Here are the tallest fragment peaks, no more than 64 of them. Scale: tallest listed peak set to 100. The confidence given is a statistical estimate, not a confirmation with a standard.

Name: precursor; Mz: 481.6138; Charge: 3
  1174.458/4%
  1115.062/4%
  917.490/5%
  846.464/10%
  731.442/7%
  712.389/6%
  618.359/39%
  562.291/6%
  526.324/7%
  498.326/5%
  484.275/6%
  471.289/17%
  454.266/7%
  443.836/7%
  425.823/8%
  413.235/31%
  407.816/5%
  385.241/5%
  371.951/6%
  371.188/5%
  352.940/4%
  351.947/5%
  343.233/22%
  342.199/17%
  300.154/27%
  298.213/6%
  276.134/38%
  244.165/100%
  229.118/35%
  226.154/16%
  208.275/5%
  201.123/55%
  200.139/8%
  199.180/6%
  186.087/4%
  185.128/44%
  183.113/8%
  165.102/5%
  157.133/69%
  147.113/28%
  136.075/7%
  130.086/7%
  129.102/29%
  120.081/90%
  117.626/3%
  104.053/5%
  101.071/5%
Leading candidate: ALLDIADLFQVPK - very high, 99%
Calculated mass: 1441.8181 Da
Intensity explained: 86%
Backbone bonds with an ion: 11 of 12
Neutral mass: 1441.820 Da
Stretches of unproven order: A1-L2
Assignments:
| m/z | ion |
|---|---|
| 101.07 | imm(Q) |
| 120.08 | imm(F) |
| 129.10 | y1-H2O |
| 130.09 | y1-NH3 |
| 147.11 | y1 |
| 157.13 | a2 |
| 185.13 | b2 |
| 201.12 | internal-LD-CO |
| 226.15 | y2-H2O |
| 229.12 | internal-LD |
| 244.17 | y2 |
| 276.13 | internal-FQ |
| 298.21 | b3 |
| 300.15 | internal-DIA |
| 342.20 | internal-LLD |
| 343.23 | y3 |
| 385.24 | a4 |
| 413.24 | b4 |
| 454.27 | y4-NH3 |
| 471.29 | y4 |
| 498.33 | a5 |
| 526.32 | b5 |
| 618.36 | y5 |
| 712.39 | b7 |
| 731.44 | y6 |
| 846.46 | y7 |

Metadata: The sample under study is from Homo sapiens. Enzyme: trypsin. MS/MS fragmentation: HCD.